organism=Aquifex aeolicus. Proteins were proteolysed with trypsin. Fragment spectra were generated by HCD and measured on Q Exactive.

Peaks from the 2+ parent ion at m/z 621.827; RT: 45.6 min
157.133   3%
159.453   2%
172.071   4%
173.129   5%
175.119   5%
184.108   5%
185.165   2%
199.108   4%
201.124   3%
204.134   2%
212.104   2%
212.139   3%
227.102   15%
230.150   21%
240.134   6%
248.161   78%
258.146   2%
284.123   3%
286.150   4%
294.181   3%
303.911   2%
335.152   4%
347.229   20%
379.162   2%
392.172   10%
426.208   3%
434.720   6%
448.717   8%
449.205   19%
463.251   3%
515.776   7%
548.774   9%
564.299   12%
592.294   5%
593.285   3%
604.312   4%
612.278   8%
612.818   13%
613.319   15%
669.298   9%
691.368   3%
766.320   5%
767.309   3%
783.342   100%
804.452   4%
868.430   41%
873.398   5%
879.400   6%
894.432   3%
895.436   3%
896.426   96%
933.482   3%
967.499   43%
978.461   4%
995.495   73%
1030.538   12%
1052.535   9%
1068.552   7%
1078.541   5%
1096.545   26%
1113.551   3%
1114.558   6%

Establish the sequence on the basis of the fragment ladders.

The precursor ion (m/z 621.827, charge 2+) has a neutral mass of 1241.639 Da.

The b ladder begins at 1.007 (a proton) and is read from the N-terminus:
b2 286.150: +285.143 = a gap consistent with E + R, or V + W
b4 612.278: +326.128 = perhaps Y + Y
b5 669.298: +57.020 = G
b6 783.342: +114.044 = N
b7 896.426: +113.084 = L/I
b8 995.495: +99.069 = V
b9 1096.545: +101.050 = T
From: last b ion; to: whole peptide (MH+ - H2O); difference: 128.09 = K

Partial sequence: <285.143><326.128>GNLVTK. Leu and Ile weigh the same, so both are written L.

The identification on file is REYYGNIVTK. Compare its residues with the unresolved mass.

- RE: calculated 285.144, observed 285.143
- YY: calculated 326.127, observed 326.128
The peptide's calculated mass is 1241.640 Da.

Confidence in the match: 99%
Explained peaks: internal GN = 172.071 | internal VT-CO = 173.129 | internal VT = 201.124 | y2-H2O = 230.150 | y2 = 248.161 | b2 = 286.150 | b5^2+ = 335.152 | y3 = 347.229 | b6^2+ = 392.172 | b7^2+ = 448.717 | b9^2+ = 548.774 | b4 = 612.278 | precursor-H2O^2+ = 612.818 | precursor-NH3^2+ = 613.319 | b5 = 669.298 | b6-NH3 = 766.320 | b6 = 783.342 | a7 = 868.430 | b7-NH3 = 879.400 | b7 = 896.426 | a8 = 967.499 | b8-NH3 = 978.461 | b8 = 995.495 | a9 = 1068.552 | b9-H2O = 1078.541 | b9 = 1096.545
Likely co-fragmented peptide: NPPELVEQSTK/2 at m/z 621.32, with b2 = 212.104 | y4 = 463.251 | y5 = 592.294 | y8 = 933.482 | y9 = 1030.538